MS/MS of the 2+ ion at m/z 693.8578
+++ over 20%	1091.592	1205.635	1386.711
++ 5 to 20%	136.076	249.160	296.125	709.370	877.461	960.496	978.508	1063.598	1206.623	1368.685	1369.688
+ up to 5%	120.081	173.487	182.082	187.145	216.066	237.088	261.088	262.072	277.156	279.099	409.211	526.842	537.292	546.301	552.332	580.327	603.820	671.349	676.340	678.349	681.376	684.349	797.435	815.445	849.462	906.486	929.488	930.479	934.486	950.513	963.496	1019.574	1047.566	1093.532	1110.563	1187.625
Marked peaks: 120.081 = Imm-F | 136.076 = Imm-Y | 182.082 = y1 | 249.160 = a2 | 277.156 = b2 | 279.099 = y2-NH3 | 296.125 = y2 | 409.211 = y3 | 537.292 = b9-H2O(2+) | 546.301 = b9(2+) | 552.332 = a4 | 580.327 = b4 | 603.820 = y10-NH3(2+) | 678.349 = y6 | 681.376 = a5 | 709.370 = b5 | 849.462 = a7 | 877.461 = b7 | 950.513 = a8 | 960.496 = b8-H2O | 963.496 = y8 | 978.508 = b8 | 1063.598 = a9 | 1091.592 = b9 | 1093.532 = y9-NH3 | 1110.563 = y9 | 1187.625 = b10-H2O | 1205.635 = b10 | 1206.623 = y10-NH3 | 1386.711 = p
Best candidate: YLFREPATINY
Probability: 99%
PTMs: none
Chemical formula: C66H95N15O18
Matched intensity: 86%
Backbone bonds with an ion: 8 of 10
Protein match: NADH dehydrogenase [ubiquinone] iron-sulfur protein 8, mitochondrial (NDUFS8, O00217)
Residues: 74-84
Taxon: Homo sapiens
Measured neutral mass: 1385.701 Da

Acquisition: The sample originates from Homo sapiens. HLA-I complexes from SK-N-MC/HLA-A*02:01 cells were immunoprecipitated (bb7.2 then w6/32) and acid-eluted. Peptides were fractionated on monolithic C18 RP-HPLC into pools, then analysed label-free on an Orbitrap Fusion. Sample conditions: run type: fraction series; strain: SK-N-MC expressing HLA-A*02:01; material: cells; health: Ewing sarcoma; treatment: untreated; extract: HLA class I peptides (bb7.2 immunoprecipitation); fraction: 4. The experiment did not involve protease digestion of the sample. Analysis was carried out on Orbitrap Fusion.